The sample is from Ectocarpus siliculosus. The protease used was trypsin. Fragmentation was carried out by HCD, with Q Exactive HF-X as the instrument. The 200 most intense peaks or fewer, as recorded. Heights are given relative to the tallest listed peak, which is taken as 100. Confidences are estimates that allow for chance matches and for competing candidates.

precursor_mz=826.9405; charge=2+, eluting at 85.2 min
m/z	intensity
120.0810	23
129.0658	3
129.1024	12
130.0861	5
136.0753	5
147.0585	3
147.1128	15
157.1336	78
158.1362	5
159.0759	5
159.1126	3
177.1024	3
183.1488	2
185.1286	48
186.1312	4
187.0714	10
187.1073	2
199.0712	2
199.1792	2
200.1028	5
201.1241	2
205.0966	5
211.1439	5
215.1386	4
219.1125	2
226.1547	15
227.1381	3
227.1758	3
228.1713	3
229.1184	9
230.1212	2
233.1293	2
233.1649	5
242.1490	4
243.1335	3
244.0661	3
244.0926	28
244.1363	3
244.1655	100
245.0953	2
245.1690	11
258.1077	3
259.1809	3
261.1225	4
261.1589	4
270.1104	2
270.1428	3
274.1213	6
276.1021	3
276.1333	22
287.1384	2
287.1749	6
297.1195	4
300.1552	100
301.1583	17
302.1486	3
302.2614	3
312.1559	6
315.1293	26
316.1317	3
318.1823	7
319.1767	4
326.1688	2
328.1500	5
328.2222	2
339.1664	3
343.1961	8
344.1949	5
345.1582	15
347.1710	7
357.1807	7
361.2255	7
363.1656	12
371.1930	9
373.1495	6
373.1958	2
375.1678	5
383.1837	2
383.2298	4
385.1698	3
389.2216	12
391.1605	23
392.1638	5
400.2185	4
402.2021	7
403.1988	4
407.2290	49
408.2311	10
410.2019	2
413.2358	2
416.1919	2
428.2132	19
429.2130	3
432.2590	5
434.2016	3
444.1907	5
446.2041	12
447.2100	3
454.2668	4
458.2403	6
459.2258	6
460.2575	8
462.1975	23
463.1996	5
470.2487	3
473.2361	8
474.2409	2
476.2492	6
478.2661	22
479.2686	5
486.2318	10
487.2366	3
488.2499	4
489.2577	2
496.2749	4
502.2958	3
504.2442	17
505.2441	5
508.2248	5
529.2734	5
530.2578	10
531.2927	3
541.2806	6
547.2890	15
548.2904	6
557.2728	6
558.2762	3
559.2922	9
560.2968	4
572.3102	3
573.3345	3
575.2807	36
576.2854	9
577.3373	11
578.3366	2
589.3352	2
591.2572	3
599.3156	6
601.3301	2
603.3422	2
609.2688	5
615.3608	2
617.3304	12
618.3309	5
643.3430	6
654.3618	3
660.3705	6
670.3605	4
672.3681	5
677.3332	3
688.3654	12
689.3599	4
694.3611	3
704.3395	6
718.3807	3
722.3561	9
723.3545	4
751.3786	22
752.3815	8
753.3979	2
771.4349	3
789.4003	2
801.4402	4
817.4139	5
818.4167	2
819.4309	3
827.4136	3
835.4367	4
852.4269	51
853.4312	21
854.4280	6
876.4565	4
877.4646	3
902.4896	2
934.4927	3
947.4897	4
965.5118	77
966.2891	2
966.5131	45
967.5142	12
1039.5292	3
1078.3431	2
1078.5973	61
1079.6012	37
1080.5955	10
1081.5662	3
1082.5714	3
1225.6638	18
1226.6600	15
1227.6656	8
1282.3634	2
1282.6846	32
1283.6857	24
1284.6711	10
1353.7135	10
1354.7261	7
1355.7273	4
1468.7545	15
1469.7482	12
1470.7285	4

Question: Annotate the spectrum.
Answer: y1 at 147.1128, y2 at 244.1655, y3 at 407.2290, y4 at 478.2661, y5 at 577.3373, y6 at 751.3786, y7 at 852.4269, y8 at 965.5118, y9 at 1078.5973, y10 at 1225.6638, y11 at 1282.6846, y12 at 1353.7135, y13 at 1468.7545, b2 at 185.1286, b3 at 300.1552, b4 at 371.1930, b5 at 428.2132, b6 at 575.2807, b7 at 688.3654, b9 at 902.4896, y1-H2O at 129.1024, y1-NH3 at 130.0861, y2-H2O at 226.1547, y2-NH3 at 227.1381, y4-H2O at 460.2575, y9-NH3++ at 531.2927, b5-H2O at 410.2019, b6-H2O at 557.2728, b7-H2O at 670.3605, a2 at 157.1336, a4 at 343.1961, a5 at 400.2185, a6 at 547.2890, a7 at 660.3705, internal AG at 129.0658, internal DA-CO at 159.0759, internal GF-CO at 177.1024, internal DA at 187.0714, internal IL-CO at 199.1792, internal LD-CO at 201.1241, internal GF at 205.0966, internal LT at 215.1386, internal IL at 227.1758, internal LD at 229.1184, internal YP-CO at 233.1293, internal FI-CO at 233.1649, internal DAG at 244.0926, internal YP at 261.1225, internal FI at 261.1589, internal C[Propionamide]V at 274.1213, internal TC[Propionamide] at 276.1021, internal AGF at 276.1333, internal GFI at 318.1823, internal ILT at 328.2222, internal C[Propionamide]VA at 345.1582, internal TC[Propionamide]V at 375.1678, internal DAGF at 391.1605, internal TC[Propionamide]VA at 446.2041, internal LTC[Propionamide]V at 488.2499, internal C[Propionamide]VAY at 508.2248, imm F at 120.0810, imm Y at 136.0753, a2 M+1 at 158.1362, b2 M+1 at 186.1312, internal LD M+1 at 230.1212, internal DAG M+1 at 245.0953, y2 M+1 at 245.1690, b3 M+1 at 301.1583, internal DAGF M+1 at 392.1638, y3 M+1 at 408.2311, b5 M+1 at 429.2130, internal TC[Propionamide]VA M+1 at 447.2100, y4 M+1 at 479.2686, internal LTC[Propionamide]V M+1 at 489.2577, a6 M+1 at 548.2904, b6-H2O M+1 at 558.2762, b6 M+1 at 576.2854, y5 M+1 at 578.3366, y6 M+1 at 752.3815, y7 M+1 at 853.4312, y7 M+2 at 854.4280, y8 M+1 at 966.5131, y8 M+2 at 967.5142, y9 M+1 at 1079.6012, y9 M+2 at 1080.5955, y10 M+1 at 1226.6600, y10 M+2 at 1227.6656, y11 M+1 at 1283.6857, y12 M+1 at 1354.7261, y12 M+2 at 1355.7273, y13 M+1 at 1469.7482

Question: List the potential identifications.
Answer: ALDAGFILTC[Propionamide]VAYPK (probable, 90%)

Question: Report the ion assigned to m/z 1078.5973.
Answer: m/z 1078.5973 is assigned as y9, that is, the last 9 residues (ILTCVAYPK), charge 1+.